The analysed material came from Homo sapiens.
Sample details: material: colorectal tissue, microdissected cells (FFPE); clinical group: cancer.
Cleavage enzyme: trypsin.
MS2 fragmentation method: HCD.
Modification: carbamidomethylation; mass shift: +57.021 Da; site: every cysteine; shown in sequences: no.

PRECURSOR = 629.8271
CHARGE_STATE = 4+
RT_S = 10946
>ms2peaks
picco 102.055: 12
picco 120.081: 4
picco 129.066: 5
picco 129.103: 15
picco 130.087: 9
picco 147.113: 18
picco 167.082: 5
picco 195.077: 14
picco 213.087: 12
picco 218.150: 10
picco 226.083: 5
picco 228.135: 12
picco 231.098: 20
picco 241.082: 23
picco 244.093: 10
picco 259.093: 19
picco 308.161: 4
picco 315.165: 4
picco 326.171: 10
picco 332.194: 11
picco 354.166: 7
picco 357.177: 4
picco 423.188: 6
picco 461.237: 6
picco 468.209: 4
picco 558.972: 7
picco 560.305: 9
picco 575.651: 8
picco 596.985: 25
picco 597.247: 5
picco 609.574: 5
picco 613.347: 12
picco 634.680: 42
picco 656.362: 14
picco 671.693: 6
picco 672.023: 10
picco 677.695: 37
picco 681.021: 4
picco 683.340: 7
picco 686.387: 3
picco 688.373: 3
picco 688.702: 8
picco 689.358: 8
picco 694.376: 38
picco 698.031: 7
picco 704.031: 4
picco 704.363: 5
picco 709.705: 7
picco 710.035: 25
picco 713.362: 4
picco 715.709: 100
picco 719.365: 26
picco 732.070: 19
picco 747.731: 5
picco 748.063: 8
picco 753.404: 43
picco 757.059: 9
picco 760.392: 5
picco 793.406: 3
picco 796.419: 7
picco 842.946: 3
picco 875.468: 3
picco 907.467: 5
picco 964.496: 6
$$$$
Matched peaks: y1 +K (147.113) | y2 +A (218.150) | y3 +N (332.194) | y4 +E (461.237) | y5 +V (560.305) | y7 +AE (760.392) | y12(2+) (686.387) | y14(3+) +RM[Oxidation] (558.972) | y15(3+) +N (596.985) | y16(3+) +L (634.680) | y17(3+) +E (677.695) | y18(3+) +N (715.709) | y19(3+) +I (753.404) | y20(3+) +E (796.419) | b2 +EE (259.093) | y1-H2O (129.103) | y1-NH3 (130.087) | y3-NH3 (315.165) | b2-H2O (241.082) | b3-H2O (354.166) | b4-H2O (468.209) | b5-H2O (597.247) | a1 (102.055) | a2 (231.098) | int(NE-H2O) (226.083) | int(IN) (228.135) | int(NE) (244.093) | int(EIN) (357.177)
Likeliest peptide: EEINELNRM[Oxidation]IQRLTAEVENAK
Reliability: 0.99
Other contenders: nothing close
Modified residues: oxidation on M9
Formula: C104H178N32O38S
Calculated monoisotopic mass: 2515.2701 Da
Error: +3.7 ppm
Share of listed intensity explained: 59%
Bonds covered: 14 of 20
Order taken from the database: R8-M9, I10-T14, A15-E16